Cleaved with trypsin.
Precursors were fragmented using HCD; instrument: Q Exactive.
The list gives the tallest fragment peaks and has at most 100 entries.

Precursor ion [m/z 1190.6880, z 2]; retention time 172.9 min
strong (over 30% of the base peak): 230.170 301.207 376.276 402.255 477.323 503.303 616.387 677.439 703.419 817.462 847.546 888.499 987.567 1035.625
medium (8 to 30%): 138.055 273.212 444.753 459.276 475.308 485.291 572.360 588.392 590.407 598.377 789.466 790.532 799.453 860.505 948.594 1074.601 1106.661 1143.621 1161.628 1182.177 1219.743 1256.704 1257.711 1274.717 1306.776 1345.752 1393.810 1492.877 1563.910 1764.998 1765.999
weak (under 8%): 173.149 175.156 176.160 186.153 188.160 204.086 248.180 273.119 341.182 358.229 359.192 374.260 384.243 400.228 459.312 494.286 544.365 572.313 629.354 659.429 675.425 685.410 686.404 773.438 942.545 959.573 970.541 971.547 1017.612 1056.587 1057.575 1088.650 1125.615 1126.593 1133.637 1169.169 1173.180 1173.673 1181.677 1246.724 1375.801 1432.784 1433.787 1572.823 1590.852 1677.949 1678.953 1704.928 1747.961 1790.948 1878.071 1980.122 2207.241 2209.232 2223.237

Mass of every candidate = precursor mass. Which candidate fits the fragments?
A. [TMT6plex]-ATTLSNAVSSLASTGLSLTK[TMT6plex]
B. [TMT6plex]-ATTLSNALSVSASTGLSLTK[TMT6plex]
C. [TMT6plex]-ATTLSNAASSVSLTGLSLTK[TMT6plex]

A, sequence [TMT6plex]-ATTLSNAVSSLASTGLSLTK[TMT6plex]. Totals of matched b and y ions: 30 for A, 26 for B and 22 for C.

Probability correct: 0.99
Fragment matches: 230.17 cleaved tag; 273.12 SNA internal; 273.21 a1; 301.21 b1; 359.19 SSLA internal; 374.26 a2; 376.28 y1; 384.24 b2-H2O; 402.26 b2; 459.31 y2-H2O; 475.31 a3; 477.32 y2; 485.29 b3-H2O; 503.30 b3; 588.39 a4; 590.41 y3; 598.38 b4-H2O; 616.39 b4; 659.43 y4-H2O; 675.43 a5; 677.44 y4; 685.41 b5-H2O; 703.42 b5; 789.47 a6; 799.45 b6-H2O; 817.46 b6; 847.55 y6; 860.51 a7; 888.50 b7; 948.59 y7; 959.57 a8; 970.54 b8-NH3; 971.55 b8-NH3 M+1; 987.57 b8; 1017.61 y8-H2O; 1035.63 y8; 1056.59 b9-H2O; 1057.58 b9-NH3; 1074.60 b9; 1088.65 y9-H2O; 1106.66 y9; 1133.64 a10; 1143.62 b10-H2O; 1161.63 b10; 1181.68 p-H2O++; 1182.18 p-NH3++; 1219.74 y10; 1246.72 a11; 1256.70 b11-H2O; 1257.71 b11-H2O M+1; 1274.72 b11; 1306.78 y11; 1345.75 b12; 1375.80 y12-H2O; 1393.81 y12; 1432.78 b13; 1433.79 b13 M+1; 1492.88 y13; 1563.91 y14; 1590.85 b15; 1677.95 y15; 1678.95 y15 M+1; 1747.96 y16-NH3; 1765.00 y16; 1766.00 y16 M+1; 1878.07 y17